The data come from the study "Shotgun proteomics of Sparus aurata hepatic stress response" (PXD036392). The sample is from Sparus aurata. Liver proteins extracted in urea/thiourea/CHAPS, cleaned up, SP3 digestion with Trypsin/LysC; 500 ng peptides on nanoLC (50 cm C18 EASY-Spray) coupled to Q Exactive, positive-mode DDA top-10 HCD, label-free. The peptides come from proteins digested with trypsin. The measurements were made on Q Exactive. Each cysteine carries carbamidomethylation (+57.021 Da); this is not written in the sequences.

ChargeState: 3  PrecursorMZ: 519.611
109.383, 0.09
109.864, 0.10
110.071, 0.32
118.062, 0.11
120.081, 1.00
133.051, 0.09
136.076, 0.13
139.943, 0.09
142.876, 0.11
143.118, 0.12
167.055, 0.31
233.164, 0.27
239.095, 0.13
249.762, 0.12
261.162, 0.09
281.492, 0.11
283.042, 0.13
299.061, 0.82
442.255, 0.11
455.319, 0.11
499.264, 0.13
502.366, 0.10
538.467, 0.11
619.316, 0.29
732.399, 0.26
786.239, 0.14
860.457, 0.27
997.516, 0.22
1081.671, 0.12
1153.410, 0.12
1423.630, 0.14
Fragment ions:
- 110.071: imm H
- 120.081: imm F
- 233.164: a_2
- 261.162: b_2
- 499.264: y_9++
- 619.316: y_6
- 732.399: y_7
- 860.457: y_8
- 997.516: y_9
Proposed peptides:
1. FLADIHQINVSGSR [90%]
Modifications: none; Matched intensity: 46%; Bond coverage: 5 of 13; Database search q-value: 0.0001; Protein's organism: Sparus aurata; Neutral mass: 1555.811 Da; Order taken from the database: F1-L2, A3-I5, N9-R14